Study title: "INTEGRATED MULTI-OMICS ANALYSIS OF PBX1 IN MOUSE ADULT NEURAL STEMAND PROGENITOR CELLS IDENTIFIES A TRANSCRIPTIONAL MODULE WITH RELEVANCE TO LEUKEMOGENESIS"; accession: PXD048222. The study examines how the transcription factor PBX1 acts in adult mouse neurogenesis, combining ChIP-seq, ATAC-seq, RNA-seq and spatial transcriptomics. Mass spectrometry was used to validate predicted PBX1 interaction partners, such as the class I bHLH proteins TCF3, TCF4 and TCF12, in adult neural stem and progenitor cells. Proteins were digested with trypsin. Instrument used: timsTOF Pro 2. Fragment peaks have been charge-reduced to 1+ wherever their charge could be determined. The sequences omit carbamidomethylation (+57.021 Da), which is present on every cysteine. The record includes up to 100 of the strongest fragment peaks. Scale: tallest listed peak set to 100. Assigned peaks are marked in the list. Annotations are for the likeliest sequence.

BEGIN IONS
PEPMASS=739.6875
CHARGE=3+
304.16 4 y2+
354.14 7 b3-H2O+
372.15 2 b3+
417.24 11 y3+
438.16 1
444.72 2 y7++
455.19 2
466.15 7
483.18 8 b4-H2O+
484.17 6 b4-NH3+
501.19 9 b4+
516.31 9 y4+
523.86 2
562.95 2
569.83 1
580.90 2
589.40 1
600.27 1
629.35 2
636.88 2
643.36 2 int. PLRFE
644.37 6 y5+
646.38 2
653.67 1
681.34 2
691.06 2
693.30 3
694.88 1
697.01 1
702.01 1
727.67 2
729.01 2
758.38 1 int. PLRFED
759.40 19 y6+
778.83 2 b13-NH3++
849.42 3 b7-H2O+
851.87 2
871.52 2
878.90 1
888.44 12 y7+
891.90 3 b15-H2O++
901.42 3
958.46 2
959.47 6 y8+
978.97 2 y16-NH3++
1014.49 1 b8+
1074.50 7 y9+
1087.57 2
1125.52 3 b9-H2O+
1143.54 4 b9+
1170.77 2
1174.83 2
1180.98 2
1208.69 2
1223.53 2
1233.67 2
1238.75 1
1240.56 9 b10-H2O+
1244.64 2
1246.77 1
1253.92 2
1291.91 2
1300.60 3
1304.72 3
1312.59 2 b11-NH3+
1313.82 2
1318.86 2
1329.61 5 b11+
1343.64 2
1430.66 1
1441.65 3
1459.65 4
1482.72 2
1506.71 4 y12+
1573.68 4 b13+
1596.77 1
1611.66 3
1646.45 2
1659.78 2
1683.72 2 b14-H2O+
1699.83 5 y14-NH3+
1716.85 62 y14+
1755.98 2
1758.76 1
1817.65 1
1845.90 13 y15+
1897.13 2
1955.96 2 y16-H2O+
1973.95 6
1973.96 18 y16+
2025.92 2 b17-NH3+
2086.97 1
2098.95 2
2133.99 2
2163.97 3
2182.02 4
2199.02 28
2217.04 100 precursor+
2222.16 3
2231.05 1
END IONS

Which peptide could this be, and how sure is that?
ENQEPLRFEDAEDQVLER
Match confidence: 0.99

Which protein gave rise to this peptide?
Nestin (Nes, Q6P5H2), residues 746 to 763.